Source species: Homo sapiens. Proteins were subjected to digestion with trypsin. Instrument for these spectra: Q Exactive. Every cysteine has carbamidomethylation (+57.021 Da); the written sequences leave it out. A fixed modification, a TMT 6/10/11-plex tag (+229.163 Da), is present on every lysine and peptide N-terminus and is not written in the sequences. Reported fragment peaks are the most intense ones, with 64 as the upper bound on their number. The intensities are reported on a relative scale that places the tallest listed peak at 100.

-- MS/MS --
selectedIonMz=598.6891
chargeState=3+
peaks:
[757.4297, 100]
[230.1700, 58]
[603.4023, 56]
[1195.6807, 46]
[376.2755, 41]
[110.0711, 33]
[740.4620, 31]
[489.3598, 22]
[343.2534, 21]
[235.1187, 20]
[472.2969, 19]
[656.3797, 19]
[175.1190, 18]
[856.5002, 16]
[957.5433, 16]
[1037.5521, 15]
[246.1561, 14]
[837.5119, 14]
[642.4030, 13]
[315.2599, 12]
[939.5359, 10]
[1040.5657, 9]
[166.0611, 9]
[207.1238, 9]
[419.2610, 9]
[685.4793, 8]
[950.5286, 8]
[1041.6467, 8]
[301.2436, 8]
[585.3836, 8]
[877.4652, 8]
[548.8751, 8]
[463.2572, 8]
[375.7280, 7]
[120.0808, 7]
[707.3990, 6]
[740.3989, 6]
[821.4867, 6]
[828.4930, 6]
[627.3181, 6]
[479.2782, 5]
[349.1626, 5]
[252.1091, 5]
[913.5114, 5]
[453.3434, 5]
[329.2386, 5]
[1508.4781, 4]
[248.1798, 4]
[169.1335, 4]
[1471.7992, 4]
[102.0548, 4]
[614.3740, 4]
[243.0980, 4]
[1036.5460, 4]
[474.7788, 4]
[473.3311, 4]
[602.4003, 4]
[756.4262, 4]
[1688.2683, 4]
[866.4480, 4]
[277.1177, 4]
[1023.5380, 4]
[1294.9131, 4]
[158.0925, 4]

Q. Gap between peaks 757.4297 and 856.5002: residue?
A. The observed gap, 99.0705, agrees with the residue mass of valine (V), 99.0684.

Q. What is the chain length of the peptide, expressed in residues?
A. It contains 12 residues.

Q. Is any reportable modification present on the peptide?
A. No, there is none to report.

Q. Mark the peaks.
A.
376.2755  y1
489.3598  y2
603.4023  y3
740.4620  y4
837.5119  y5
419.2610  y5 2+
343.2534  b1
472.2969  b2
585.3836  b3
642.4030  b4
757.4297  b5
856.5002  b6
957.5433  b7
939.5359  b7-H2O
315.2599  a1
207.1238  internal-PH-CO
235.1187  internal-PH
252.1091  internal-HN
349.1626  internal-PHN
102.0548  E immonium
110.0711  H immonium
230.1700  intact tag

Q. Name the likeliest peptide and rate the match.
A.
1. IELGDVTPHNIK, probability 99%

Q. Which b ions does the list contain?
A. b1, b2, b3, b4, b5, b6 and b7.

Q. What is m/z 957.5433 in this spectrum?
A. The peak at m/z 957.5433 belongs to b7, i.e. the first 7 residues (IELGDVT), charge 1+.